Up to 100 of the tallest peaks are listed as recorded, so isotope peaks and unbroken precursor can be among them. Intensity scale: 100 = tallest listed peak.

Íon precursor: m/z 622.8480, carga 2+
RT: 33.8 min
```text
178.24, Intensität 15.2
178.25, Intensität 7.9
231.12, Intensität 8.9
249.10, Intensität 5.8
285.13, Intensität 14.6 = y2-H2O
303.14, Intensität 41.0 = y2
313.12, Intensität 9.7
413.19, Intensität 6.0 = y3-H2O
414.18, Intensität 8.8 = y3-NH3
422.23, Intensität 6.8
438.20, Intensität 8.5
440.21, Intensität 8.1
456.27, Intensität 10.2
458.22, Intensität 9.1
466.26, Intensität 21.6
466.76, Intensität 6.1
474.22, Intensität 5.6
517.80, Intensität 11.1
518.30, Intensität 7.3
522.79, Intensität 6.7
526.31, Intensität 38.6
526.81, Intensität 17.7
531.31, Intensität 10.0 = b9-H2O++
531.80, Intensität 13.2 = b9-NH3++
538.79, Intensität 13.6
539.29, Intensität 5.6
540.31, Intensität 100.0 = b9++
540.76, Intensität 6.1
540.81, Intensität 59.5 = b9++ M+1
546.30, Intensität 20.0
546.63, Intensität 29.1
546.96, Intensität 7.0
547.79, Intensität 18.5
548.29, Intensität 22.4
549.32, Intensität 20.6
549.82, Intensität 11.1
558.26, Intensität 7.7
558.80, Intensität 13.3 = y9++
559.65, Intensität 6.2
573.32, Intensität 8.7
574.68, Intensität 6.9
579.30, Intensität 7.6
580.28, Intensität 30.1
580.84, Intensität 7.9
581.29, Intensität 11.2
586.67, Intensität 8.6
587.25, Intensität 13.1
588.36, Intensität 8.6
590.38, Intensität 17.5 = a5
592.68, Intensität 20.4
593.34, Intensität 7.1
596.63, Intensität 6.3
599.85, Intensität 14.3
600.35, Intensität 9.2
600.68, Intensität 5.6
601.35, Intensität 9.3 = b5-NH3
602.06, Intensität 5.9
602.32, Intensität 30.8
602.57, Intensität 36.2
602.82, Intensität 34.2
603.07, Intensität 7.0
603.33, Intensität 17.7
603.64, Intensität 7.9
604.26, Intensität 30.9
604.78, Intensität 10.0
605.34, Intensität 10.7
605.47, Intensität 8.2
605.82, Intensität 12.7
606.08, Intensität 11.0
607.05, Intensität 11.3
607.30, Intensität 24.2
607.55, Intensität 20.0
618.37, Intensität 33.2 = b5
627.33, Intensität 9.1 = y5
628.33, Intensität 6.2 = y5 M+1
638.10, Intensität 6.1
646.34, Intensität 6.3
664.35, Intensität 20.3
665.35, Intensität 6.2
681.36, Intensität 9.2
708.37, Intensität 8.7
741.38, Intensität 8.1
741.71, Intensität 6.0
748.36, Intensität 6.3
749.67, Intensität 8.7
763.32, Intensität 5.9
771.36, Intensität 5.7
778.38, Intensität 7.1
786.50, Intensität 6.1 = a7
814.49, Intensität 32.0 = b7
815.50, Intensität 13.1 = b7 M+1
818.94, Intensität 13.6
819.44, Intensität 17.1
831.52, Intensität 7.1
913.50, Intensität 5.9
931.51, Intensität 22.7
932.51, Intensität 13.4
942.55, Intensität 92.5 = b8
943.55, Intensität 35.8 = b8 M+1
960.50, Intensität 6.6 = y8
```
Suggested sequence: KRFSVPVQHF (prob. 99%)
Formula: C59H89N17O13
Mass error: -0.9 ppm
Matched intensity: 35%
Cleavages seen: 6 of 9
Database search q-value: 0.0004
Source protein: Copine-1 (CPNE1, Q99829)
Order not fixed by the main ion series: F3-V5, P6-V7

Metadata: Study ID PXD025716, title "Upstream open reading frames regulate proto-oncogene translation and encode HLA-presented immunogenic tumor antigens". The biological material was derived from Homo sapiens. Sample details: material: CD34-enriched hematopoietic progenitor cells from mobilized blood; clinical group: benign (no hematological malignancy); extract: HLA class I peptides (W6/32 immunoaffinity); method: nano-LC-MS/MS, Orbitrap Fusion Lumos, CID, positive. No protease was used to prepare these peptides. Fragmentation = CID.